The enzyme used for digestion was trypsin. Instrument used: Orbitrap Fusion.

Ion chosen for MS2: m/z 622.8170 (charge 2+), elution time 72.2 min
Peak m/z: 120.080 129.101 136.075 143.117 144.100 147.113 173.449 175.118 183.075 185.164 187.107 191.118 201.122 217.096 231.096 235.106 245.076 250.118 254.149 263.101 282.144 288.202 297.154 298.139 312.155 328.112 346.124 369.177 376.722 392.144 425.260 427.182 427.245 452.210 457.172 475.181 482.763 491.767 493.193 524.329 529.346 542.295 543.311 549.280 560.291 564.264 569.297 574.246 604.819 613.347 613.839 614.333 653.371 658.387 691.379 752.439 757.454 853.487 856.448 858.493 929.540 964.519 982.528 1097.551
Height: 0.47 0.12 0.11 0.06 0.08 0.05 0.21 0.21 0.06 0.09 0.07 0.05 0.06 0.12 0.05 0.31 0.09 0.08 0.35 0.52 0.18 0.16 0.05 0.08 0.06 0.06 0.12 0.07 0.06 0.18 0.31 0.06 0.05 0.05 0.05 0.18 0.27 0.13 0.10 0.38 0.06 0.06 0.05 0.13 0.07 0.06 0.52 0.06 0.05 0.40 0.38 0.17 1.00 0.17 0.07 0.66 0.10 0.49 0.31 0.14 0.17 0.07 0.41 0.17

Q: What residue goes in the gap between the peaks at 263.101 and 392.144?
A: Between the peaks lies a gap of 129.043, matching glutamate (E), for which the residue mass is 129.043.

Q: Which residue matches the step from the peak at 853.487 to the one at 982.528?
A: The separation is 129.041, consistent with glutamate (E) at residue mass 129.043.

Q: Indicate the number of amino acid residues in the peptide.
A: Number of residues: 10.

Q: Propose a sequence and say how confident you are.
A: FDETVEVHIR
Est. probability: 99%

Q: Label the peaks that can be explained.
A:
175.118 → y1
288.202 → y2
425.260 → y3
524.329 → y4
653.371 → y5
752.439 → y6
376.722 → y6²⁺
853.487 → y7
427.245 → y7²⁺
982.528 → y8
491.767 → y8²⁺
1097.551 → y9
549.280 → y9²⁺
263.101 → b2
392.144 → b3
493.193 → b4
964.519 → y8-H2O
482.763 → y8-H2O²⁺
475.181 → b4-H2O
574.246 → b5-H2O
235.106 → a2
201.122 → internal-TV
231.096 → internal-ET
245.076 → internal-DE
328.112 → internal-DET-H2O
346.124 → internal-DET
120.080 → Imm-F

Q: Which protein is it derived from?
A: Large ribosomal subunit protein uL1 (rplA, A0A3E2V0V4, Enterocloster citroniae), residues 37 to 46.